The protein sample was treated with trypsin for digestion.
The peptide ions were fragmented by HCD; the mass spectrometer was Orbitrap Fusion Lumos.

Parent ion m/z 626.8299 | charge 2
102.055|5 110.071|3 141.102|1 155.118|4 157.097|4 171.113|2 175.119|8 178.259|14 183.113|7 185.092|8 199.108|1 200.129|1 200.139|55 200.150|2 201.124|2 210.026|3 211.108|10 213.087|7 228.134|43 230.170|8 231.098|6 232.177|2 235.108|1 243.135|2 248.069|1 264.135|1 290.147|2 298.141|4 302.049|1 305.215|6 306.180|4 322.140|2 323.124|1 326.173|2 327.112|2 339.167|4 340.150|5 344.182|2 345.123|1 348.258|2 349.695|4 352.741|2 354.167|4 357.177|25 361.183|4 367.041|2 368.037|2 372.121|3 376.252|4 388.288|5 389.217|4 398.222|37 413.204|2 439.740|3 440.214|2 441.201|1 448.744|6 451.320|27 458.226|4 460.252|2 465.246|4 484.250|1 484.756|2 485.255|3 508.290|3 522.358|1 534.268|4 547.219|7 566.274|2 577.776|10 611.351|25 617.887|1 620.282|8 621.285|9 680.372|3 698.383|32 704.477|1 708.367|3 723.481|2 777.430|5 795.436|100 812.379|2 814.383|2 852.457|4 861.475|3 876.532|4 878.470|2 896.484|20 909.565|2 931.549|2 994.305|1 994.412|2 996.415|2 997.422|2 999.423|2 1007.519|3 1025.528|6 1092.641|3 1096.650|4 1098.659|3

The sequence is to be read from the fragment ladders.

From precursor m/z 626.8299 and charge 2+, the neutral mass comes to 1251.645 Da.

The y ions, taken from the C-terminus, build up from water plus a proton (19.018):
y1 451.320: +432.302 = K(+304.21)
y2 611.351: +160.031 = C(+57.02)
y3 698.383: +87.032 = S
y4 795.436: +97.053 = P
y5 896.484: +101.048 = T
y6 1025.528: +129.044 = E
Gap between the last y ion and the whole peptide (MH+): 227.12 = a gap (could be A + R, or L/I + N, or Q + V, in either order)

b-ion ladder, read starting at the N-terminus, from a single proton (1.007):
b2 228.134: +227.127 = a gap (could be A + R, or L/I + N, or Q + V, in either order)
b3 357.177: +129.043 = E
b4 458.226: +101.049 = T

Reading, N- to C-terminus: [227.127 Da]ETPSC[Carbamidomethyl]K[TMTpro] (unresolved stretches are given as masses).

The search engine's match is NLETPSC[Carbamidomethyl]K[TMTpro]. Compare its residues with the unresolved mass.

227.127: NL, 227.127 by calculation
The peptide's calculated mass is 1251.645 Da.

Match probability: 0.99
Fragment ions: Imm-E 102.06 | internal-PS-CO 157.10 | internal-TP-CO 171.11 | internal-PS 185.09 | internal-TP 199.11 | a2 200.14 | b2-NH3 211.11 | internal-ET-H2O 213.09 | b2 228.13 | internal-ET 231.10 | internal-LE 243.14 | internal-SC[Carbamidomethyl] 248.07 | whole tag 305.22 | internal-LET-H2O 326.17 | internal-PSC[Carbamidomethyl]-H2O 327.11 | b3-H2O 339.17 | b3-NH3 340.15 | internal-LET 344.18 | internal-PSC[Carbamidomethyl] 345.12 | b3 357.18 | y4-H2O 2+ 389.22 | y4 2+ 398.22 | y5-H2O 2+ 439.74 | b4-H2O 440.21 | b4-NH3 441.20 | y5 2+ 448.74 | y1 451.32 | b4 458.23 | y2 611.35 | y3-H2O 680.37 | y3 698.38 | y4-H2O 777.43 | y4 795.44 | y5-H2O 878.47 | y5 896.48 | y6-H2O 1007.52 | y6 1025.53